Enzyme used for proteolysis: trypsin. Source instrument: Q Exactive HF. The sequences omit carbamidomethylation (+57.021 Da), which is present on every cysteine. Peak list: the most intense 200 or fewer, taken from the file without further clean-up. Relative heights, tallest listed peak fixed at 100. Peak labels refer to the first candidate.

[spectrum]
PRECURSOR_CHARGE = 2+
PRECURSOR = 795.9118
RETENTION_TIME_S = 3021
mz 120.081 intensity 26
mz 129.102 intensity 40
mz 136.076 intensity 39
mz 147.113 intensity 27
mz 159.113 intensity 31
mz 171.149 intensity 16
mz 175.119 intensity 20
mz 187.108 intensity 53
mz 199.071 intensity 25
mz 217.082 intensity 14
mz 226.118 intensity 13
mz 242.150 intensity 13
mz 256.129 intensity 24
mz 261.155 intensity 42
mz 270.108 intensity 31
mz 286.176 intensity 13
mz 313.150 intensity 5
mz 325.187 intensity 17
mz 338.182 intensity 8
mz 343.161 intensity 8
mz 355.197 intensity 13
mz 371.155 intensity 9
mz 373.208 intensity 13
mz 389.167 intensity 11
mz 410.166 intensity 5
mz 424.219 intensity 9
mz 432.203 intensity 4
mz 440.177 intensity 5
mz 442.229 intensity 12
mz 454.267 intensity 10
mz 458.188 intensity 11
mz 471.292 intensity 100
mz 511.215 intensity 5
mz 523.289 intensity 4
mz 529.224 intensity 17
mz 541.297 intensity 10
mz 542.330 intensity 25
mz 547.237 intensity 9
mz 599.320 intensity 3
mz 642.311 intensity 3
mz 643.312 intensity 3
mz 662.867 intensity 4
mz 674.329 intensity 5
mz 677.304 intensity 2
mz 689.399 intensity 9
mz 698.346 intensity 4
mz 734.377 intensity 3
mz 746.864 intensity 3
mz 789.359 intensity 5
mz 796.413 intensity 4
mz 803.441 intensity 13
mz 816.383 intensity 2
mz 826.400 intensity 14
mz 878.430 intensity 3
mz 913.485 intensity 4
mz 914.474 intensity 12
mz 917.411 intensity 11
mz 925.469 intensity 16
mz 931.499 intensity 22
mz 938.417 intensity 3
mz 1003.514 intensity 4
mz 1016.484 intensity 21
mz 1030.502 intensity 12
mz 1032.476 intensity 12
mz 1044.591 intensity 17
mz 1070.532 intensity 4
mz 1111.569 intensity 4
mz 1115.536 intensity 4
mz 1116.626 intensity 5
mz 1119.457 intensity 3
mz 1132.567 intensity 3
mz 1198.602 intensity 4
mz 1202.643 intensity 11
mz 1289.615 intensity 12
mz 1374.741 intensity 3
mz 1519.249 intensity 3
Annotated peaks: y4 (471.29), y2 (261.16), y1-H2O (129.10), b3-H2O (270.11), y1 (147.11), Imm-F (120.08), y5 (542.33), b2-H2O (199.07), y8 (931.50), b6-H2O (529.22), y9 (1044.59), internal-PIN (325.19), b2 (217.08), y7 (803.44), internal-IQ (242.15), internal-TSAI (373.21), y8-NH3 (914.47), b4 (389.17), y11 (1202.64), b5-H2O (458.19), y4-NH3 (454.27), b6 (547.24), b4-H2O (371.16), y6 (689.40), y13 (1374.74), b7-H2O (642.31)
Hits:
- DTATSAIQNFAPINK: almost certain
Mods: none | Calculated monoisotopic mass: 1589.8049 Da | Precursor mass error: +2.6 ppm | Order taken from the database: D1-T2, A3-T4, S5-A6, P12-I13